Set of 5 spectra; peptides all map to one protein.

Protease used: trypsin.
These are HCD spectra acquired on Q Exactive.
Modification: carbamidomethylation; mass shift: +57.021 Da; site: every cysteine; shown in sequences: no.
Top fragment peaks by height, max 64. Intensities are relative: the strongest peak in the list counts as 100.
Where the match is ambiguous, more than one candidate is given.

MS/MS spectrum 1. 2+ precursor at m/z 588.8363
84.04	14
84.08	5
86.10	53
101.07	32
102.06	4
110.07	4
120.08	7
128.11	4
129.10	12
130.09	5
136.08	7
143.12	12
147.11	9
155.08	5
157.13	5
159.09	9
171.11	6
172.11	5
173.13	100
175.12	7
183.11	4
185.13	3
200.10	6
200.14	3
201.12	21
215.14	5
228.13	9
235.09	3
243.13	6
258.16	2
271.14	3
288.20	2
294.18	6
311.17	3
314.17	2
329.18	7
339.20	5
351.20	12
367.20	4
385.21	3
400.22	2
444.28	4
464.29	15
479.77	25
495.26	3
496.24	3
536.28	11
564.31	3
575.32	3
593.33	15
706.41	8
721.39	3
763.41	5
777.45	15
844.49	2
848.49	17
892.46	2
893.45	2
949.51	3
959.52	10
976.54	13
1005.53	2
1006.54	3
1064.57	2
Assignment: TVQAAIELGFK [0.99]
Ion assignments: 147.11 -> y1, 294.18 -> y2, 351.20 -> y3, 464.29 -> y4, 593.33 -> y5, 706.41 -> y6, 777.45 -> y7, 848.49 -> y8, 976.54 -> y9, 201.12 -> b2, 329.18 -> b3, 400.22 -> b4, 129.10 -> y1-H2O, 130.09 -> y1-NH3, 575.32 -> y5-H2O, 959.52 -> y9-NH3, 479.77 -> y9-H2O++, 183.11 -> b2-H2O, 311.17 -> b3-H2O, 173.13 -> a2, 143.12 -> int. LG-CO, 157.13 -> int. AI-CO, 171.11 -> int. LG, 172.11 -> int. QA-CO, 185.13 -> int. AI, 200.10 -> int. QA, 200.14 -> int. VQ-CO, 215.14 -> int. IE-CO, 228.13 -> int. VQ, 243.13 -> int. IE, 271.14 -> int. QAA, 314.17 -> int. AIE, 385.21 -> int. AAIE, 84.04 -> immonium E-H2O, 84.08 -> immonium K-NH3, 86.10 -> immonium L/I, 101.07 -> immonium Q, 102.06 -> immonium E, 120.08 -> immonium F

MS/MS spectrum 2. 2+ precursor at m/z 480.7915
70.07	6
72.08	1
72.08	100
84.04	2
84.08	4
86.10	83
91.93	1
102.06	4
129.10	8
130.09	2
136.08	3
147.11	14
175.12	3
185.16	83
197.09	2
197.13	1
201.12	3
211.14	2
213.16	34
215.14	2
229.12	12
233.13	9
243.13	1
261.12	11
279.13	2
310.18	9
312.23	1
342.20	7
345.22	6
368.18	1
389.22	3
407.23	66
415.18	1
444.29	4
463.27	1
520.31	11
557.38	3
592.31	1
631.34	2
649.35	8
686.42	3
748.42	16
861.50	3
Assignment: VLVEIPYK [0.99]
Ion assignments: 147.11 -> y1, 310.18 -> y2, 407.23 -> y3, 520.31 -> y4, 649.35 -> y5, 748.42 -> y6, 861.50 -> y7, 213.16 -> b2, 312.23 -> b3, 129.10 -> y1-H2O, 130.09 -> y1-NH3, 389.22 -> y3-H2O, 631.34 -> y5-H2O, 185.16 -> a2, 201.12 -> int. VE-CO, 211.14 -> int. IP, 215.14 -> int. EI-CO, 229.12 -> int. VE, 233.13 -> int. PY-CO, 243.13 -> int. EI, 261.12 -> int. PY, 342.20 -> int. LVE, 70.07 -> immonium P, 72.08 -> immonium V, 84.04 -> immonium E-H2O, 84.08 -> immonium K-NH3, 86.10 -> immonium L/I, 102.06 -> immonium E, 136.08 -> immonium Y
Apparently also in the isolation window: LKVGEEVEIVGLR [z=3] - 175.12 -> y1, 345.22 -> y3, 444.29 -> y4, 557.38 -> y5, 686.42 -> y6

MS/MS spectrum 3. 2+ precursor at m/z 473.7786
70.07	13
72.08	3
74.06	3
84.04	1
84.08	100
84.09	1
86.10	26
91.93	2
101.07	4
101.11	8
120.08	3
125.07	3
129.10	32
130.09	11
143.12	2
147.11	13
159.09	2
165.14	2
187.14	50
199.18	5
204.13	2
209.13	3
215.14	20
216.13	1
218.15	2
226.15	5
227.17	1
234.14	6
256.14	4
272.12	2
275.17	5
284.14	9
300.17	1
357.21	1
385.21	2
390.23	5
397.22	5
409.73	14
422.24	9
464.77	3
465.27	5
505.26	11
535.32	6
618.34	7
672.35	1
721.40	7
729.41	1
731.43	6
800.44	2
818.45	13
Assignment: KPWLFGAK [0.99]
Ion assignments: 147.11 -> y1, 218.15 -> y2, 275.17 -> y3, 422.24 -> y4, 535.32 -> y5, 721.40 -> y6, 818.45 -> y7, 409.73 -> y7++, 226.15 -> b2, 729.41 -> b6, 800.44 -> b7, 129.10 -> y1-H2O, 130.09 -> y1-NH3, 209.13 -> b2-NH3, 101.11 -> a1, 464.77 -> p-H2O++, 465.27 -> p-NH3++, 397.22 -> int. PWL, 672.35 -> int. PWLFGA, 70.07 -> immonium P, 84.08 -> immonium K-NH3, 86.10 -> immonium L/I, 120.08 -> immonium F, 159.09 -> immonium W

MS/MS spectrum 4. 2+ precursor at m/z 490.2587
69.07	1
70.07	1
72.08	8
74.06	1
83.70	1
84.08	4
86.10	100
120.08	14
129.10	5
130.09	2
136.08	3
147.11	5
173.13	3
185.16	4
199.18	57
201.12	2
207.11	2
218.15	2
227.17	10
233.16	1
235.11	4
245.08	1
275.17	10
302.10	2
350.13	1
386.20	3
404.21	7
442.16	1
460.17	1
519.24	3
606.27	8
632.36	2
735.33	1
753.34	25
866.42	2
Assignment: LIFSDEGAK [0.99]
Ion assignments: 147.11 -> y1, 218.15 -> y2, 275.17 -> y3, 404.21 -> y4, 519.24 -> y5, 606.27 -> y6, 753.34 -> y7, 866.42 -> y8, 227.17 -> b2, 129.10 -> y1-H2O, 130.09 -> y1-NH3, 201.12 -> y2-NH3, 386.20 -> y4-H2O, 735.33 -> y7-H2O, 199.18 -> a2, 207.11 -> int. FS-CO, 235.11 -> int. FS, 245.08 -> int. DE, 302.10 -> int. DEG, 350.13 -> int. FSD, 84.08 -> immonium K-NH3, 86.10 -> immonium L/I, 120.08 -> immonium F

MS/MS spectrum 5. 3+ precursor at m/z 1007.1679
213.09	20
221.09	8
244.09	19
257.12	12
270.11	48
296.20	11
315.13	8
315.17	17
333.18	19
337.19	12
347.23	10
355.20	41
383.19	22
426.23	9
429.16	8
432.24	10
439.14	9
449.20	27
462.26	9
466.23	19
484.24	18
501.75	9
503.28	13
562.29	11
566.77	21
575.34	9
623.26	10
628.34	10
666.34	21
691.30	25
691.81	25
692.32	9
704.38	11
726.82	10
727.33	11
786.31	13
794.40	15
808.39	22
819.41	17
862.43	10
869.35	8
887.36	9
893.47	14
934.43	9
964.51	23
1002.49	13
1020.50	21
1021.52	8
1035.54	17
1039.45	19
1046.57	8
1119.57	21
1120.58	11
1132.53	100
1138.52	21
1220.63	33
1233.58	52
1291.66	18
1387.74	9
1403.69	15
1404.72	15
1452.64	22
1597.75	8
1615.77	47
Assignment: YGIDISGGVSAVLTAPDGITPTDDELDTVK [0.99]
Ion assignments: 347.23 -> y3, 462.26 -> y4, 575.34 -> y5, 704.38 -> y6, 819.41 -> y7, 934.43 -> y8, 1132.53 -> y10, 566.77 -> y10++, 1233.58 -> y11, 1403.69 -> y13, 1615.77 -> y15, 808.39 -> y15++, 221.09 -> b2, 449.20 -> b4, 562.29 -> b5, 862.43 -> b9, 1020.50 -> b11, 1119.57 -> b12, 1597.75 -> y15-H2O, 1002.49 -> b11-H2O, 213.09 -> int. PD, 270.11 -> int. PDG, 315.17 -> int. ISGG, 383.19 -> int. PDGI, 429.16 -> int. PTDD, 484.24 -> int. PDGIT

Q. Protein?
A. Protein translocase subunit SecD (secD, A3DDV9, Acetivibrio thermocellus).

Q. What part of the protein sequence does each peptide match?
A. YGIDISGGVSAVLTAPDGITPTDDELDTVK (45-74), VLVEIPYK (100-107), LIFSDEGAK (176-184), TVQAAIELGFK (357-367), KPWLFGAK (432-439).

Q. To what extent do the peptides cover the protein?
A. Sequence coverage is 15% (66 of 445 residues).